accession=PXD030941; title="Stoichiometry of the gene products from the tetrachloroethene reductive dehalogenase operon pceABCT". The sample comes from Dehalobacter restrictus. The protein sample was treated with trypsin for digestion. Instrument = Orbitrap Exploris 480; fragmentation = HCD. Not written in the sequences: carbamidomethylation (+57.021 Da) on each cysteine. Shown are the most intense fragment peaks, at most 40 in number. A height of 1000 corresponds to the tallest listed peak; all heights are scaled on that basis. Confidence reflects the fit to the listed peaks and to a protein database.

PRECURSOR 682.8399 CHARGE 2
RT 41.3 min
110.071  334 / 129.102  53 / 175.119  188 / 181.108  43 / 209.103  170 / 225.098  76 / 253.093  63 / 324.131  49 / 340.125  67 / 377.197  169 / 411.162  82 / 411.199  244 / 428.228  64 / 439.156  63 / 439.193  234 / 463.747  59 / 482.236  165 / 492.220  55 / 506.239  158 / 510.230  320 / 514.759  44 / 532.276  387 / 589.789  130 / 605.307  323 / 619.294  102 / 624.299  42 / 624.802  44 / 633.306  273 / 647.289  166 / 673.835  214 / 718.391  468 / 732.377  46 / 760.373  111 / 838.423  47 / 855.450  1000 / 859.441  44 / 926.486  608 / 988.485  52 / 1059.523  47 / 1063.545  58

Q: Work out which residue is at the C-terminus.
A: Arginine, symbol R.

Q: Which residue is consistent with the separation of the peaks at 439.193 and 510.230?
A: With a residue mass of 71.037, alanine (A) matches the gap of 71.037.

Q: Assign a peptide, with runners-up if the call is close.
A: VSDHAHLVEAMR
Confidence: 0.99

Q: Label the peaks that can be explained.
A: 110.071 [imm. H], 175.119 [y1], 181.108 [int(HA-CO)], 209.103 [int(HA)], 225.098 [int(DH-CO)], 253.093 [int(DH)], 324.131 [int(DHA)], 340.125 [int(SDH)], 377.197 [y3], 411.162 [int(SDHA)], 411.199 [a4], 428.228 [y7++], 439.193 [b4], 463.747 [y8++], 482.236 [a5], 492.220 [b5-H2O], 506.239 [y4], 510.230 [b5], 532.276 [y9++], 589.789 [y10++], 605.307 [y5], 619.294 [a6], 624.299 [y11-H2O++], 624.802 [y11-H2O++ isotope], 633.306 [y11++], 647.289 [b6], 673.835 [prec-H2O++], 718.391 [y6], 732.377 [a7], 760.373 [b7], 838.423 [y7-NH3], 855.450 [y7], 859.441 [b8], 926.486 [y8], 988.485 [b9], 1059.523 [b10], 1063.545 [y9]

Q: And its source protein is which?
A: Chemotaxis protein (GQ588_03170, A0A857DFY5), residues 62 to 73.

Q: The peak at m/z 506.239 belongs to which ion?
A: What appears at m/z 506.239 is y4, namely the last 4 residues (EAMR), charge 1+.

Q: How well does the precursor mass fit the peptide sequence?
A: Calculated m/z 682.8406 implies an error of -1.0 ppm.